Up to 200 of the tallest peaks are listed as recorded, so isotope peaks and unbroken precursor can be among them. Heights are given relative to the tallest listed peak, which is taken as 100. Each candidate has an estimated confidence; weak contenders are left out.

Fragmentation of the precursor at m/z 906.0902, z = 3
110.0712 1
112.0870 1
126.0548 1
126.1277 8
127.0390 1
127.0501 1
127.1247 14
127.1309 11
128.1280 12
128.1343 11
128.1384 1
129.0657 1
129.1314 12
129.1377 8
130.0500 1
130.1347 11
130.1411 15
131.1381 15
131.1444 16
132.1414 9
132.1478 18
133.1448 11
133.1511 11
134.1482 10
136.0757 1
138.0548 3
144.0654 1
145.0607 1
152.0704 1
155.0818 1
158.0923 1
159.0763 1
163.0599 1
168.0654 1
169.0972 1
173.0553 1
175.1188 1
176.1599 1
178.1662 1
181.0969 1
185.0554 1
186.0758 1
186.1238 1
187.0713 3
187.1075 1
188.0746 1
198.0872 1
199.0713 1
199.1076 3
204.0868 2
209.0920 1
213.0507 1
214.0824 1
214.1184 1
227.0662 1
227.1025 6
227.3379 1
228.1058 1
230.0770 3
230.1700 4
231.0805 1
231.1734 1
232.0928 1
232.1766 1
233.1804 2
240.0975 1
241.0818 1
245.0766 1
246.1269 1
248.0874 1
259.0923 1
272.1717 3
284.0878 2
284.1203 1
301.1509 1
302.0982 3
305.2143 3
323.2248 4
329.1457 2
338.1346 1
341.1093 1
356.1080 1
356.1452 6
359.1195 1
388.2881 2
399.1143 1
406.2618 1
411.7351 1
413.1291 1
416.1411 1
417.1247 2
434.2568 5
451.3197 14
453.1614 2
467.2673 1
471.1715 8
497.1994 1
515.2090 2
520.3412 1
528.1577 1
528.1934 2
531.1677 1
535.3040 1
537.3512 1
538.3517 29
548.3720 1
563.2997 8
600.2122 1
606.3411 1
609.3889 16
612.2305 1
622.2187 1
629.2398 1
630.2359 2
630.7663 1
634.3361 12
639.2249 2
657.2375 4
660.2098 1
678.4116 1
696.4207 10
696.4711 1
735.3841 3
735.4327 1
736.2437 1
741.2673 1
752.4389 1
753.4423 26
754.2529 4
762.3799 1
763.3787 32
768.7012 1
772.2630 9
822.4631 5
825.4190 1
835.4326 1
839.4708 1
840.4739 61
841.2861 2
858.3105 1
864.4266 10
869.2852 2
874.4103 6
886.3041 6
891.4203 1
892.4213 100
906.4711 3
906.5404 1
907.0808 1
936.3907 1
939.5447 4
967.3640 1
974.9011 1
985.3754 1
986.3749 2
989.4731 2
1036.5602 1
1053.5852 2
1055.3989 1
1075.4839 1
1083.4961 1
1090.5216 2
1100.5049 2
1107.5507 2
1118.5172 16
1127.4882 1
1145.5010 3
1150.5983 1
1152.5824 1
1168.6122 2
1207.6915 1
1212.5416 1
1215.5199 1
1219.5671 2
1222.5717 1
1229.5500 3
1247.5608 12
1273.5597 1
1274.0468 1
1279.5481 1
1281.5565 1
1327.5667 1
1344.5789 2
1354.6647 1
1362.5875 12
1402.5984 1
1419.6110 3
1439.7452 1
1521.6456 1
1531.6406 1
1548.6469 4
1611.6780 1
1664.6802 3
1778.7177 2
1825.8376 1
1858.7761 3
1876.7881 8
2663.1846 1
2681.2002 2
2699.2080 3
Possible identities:
  [TMTpro]-EEAEEPEEDGEDNVSGSASK[TMTpro] [confident]
Modifications: a TMTpro tag on the N-terminus and a TMTpro tag on K20 | Matched intensity: 85% | Backbone bonds with an ion: 19 of 19 | Source protein: Microtubule-associated protein 1B (Map1b, P15205) | Order not shown by the fragments: none
Peak annotations:
m/z 451.3197: y(1)
m/z 538.3517: y(2)
m/z 609.3889: y(3)
m/z 696.4207: y(4)
m/z 753.4423: y(5)
m/z 840.4739: y(6)
m/z 939.5447: y(7)
m/z 1053.5852: y(8)
m/z 1168.6122: y(9)
m/z 1354.6647: y(11)
m/z 434.2568: b(1)
m/z 563.2997: b(2)
m/z 634.3361: b(3)
m/z 763.3787: b(4)
m/z 892.4213: b(5)
m/z 989.4731: b(6)
m/z 1118.5172: b(7)
m/z 1247.5608: b(8)
m/z 1362.5875: b(9)
m/z 1419.6110: b(10)
m/z 1548.6469: b(11)
m/z 1876.7881: b(14)
m/z 520.3412: y(2)-H2O
m/z 678.4116: y(4)-H2O
m/z 735.4327: y(5)-H2O
m/z 822.4631: y(6)-H2O
m/z 411.7351: y(6)-H2O²⁺
m/z 1036.5602: y(8)-NH3
m/z 1150.5983: y(9)-H2O
m/z 874.4103: b(5)-H2O
m/z 1100.5049: b(7)-H2O
m/z 1229.5500: b(8)-H2O
m/z 1344.5789: b(9)-H2O
m/z 1858.7761: b(14)-H2O
m/z 406.2618: a(1)
m/z 535.3040: a(2)
m/z 606.3411: a(3)
m/z 735.3841: a(4)
m/z 864.4266: a(5)
m/z 1090.5216: a(7)
m/z 1219.5671: a(8)
m/z 127.0501: int. SG-H2O
m/z 145.0607: int. SG
m/z 159.0763: int. SA
m/z 169.0972: int. VS-H2O
m/z 173.0553: int. DG
m/z 186.1238: int. NV-CO
m/z 187.0713: int. GE
m/z 187.1075: int. VS
m/z 199.1076: int. EP-CO
m/z 209.0920: int. EP-H2O
m/z 214.0824: int. SGS-H2O
m/z 214.1184: int. NV
m/z 227.0662: int. ED-H2O
m/z 227.1025: int. EP
m/z 230.0770: int. DN
m/z 232.0928: int. SGS
m/z 241.0818: int. EE-H2O
m/z 245.0766: int. ED
m/z 259.0923: int. EE
m/z 284.0878: int. EDG-H2O
m/z 301.1509: int. NVS
m/z 302.0982: int. EDG
m/z 329.1457: int. DNV
m/z 338.1346: int. EEP-H2O
m/z 341.1093: int. EDN-H2O
m/z 356.1452: int. EEP
m/z 359.1195: int. EDN
m/z 416.1411: int. GEDN
m/z 417.1247: int. DGED
m/z 471.1715: int. PEED
m/z 528.1934: int. PEEDG
m/z 657.2375: int. PEEDGE
m/z 305.2143: cleaved tag
m/z 126.1277: tag reporter
m/z 127.1247: tag reporter
m/z 127.1309: tag reporter
m/z 128.1280: tag reporter
m/z 128.1343: tag reporter
m/z 128.1384: tag reporter
m/z 129.1314: tag reporter
m/z 129.1377: tag reporter
m/z 130.1347: tag reporter
m/z 130.1411: tag reporter
m/z 131.1381: tag reporter
m/z 131.1444: tag reporter
m/z 132.1414: tag reporter
m/z 132.1478: tag reporter
m/z 133.1448: tag reporter
m/z 133.1511: tag reporter
m/z 134.1482: tag reporter
m/z 188.0746: int. GE+i
m/z 228.1058: int. EP+i
m/z 231.0805: int. DN+i

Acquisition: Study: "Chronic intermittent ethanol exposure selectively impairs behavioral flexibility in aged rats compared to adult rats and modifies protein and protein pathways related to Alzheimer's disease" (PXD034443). Material from Rattus norvegicus was analysed. Experimental condition: material: hippocampus; time: young adult (8 weeks old at start); tmt mix: ethanol gavage and water gavage rats; fraction: 20. For digestion, trypsin was used. MS instrument: Q Exactive HF.